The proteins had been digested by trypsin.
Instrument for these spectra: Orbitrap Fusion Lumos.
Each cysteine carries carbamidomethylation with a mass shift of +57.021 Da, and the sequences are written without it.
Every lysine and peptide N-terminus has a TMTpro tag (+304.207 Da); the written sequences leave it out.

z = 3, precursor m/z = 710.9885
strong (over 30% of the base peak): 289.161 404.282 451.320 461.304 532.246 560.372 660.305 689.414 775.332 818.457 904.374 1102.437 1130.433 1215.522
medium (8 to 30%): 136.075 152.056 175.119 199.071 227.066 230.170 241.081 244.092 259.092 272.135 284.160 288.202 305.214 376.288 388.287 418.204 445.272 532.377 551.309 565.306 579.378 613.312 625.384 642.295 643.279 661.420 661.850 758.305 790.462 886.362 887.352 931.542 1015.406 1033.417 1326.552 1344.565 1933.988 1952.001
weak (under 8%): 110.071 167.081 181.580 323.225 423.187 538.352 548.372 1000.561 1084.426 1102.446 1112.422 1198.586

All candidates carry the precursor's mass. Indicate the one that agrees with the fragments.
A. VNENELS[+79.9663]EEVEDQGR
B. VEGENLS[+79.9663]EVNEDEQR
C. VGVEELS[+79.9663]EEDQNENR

C.

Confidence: 99%
Peak labels: 175.119 is y1, 241.081 is internal-EE-H2O, 244.092 is internal-DQ, 259.092 is internal-EE, 272.135 is y2-NH3, 289.161 is y2, 305.214 is tag ion, 376.288 is a1, 404.282 is b1, 418.204 is y3, 461.304 is b2, 532.246 is y4, 532.377 is a3, 560.372 is b3, 642.295 is y5-H2O, 643.279 is y5-NH3, 660.305 is y5, 661.420 is a4, 689.414 is b4, 758.305 is y6-NH3, 775.332 is y6, 790.462 is a5, 818.457 is b5, 886.362 is y7-H2O, 887.352 is y7-NH3, 904.374 is y7, 931.542 is b6, 1000.561 is b7-H3PO4, 1015.406 is y8-H2O, 1033.417 is y8, 1102.437 is y9-H3PO4, 1215.522 is y10-H3PO4, 1344.565 is y11-H3PO4